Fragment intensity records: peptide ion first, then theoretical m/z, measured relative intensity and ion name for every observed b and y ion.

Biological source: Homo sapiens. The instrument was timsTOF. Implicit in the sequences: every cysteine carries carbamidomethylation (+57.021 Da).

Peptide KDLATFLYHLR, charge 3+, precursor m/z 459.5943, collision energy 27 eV
* 425.262,366 "y3"
* 529.298,901 "b5"
* 567.327,999 "y9++"
* 588.325,705 "y4"
* 676.366,274 "b6"
* 701.409,464 "y5"
* 848.478,268 "y6"
* 949.525,555 "y7"
* 952.514,189 "b8"
* 1020.562,333 "y8"

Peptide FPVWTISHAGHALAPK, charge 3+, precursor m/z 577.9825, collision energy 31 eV
* 244.166,465 "y2"
* 344.197,451 "b3"
* 499.324,381 "y5"
* 551.312,770 "y11++"
* 601.836,721 "y12++"
* 631.324,999 "b5"
* 693.404,500 "y7"
* 694.875,971 "y13++"
* 709.372,347 "b13++"
* 744.408,694 "b6"
* 744.891,853 "b14++"
* 764.441,506 "y8"
* 901.500,257 "y9"
* 988.532,305 "y10"
* 1039.536,319 "b9"
* 1101.616,340 "y11"

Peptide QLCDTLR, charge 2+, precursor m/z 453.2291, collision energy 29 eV
* 288.203,182 "y2"
* 389.251,470 "y3"
* 402.181,123 "b3"
* 504.278,660 "y4"
* 517.208,82 "b4"
* 618.255,130 "b5"
* 664.308,999 "y5"
* 731.339,125 "b6"
* 777.392,135 "y6"

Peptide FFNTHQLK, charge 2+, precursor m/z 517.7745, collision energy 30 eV
* 525.314,209 "y4"
* 626.362,569 "y5"
* 740.405,999 "y6"
* 775.352,257 "b6"
* 887.473,162 "y7"
* 888.436,221 "b7"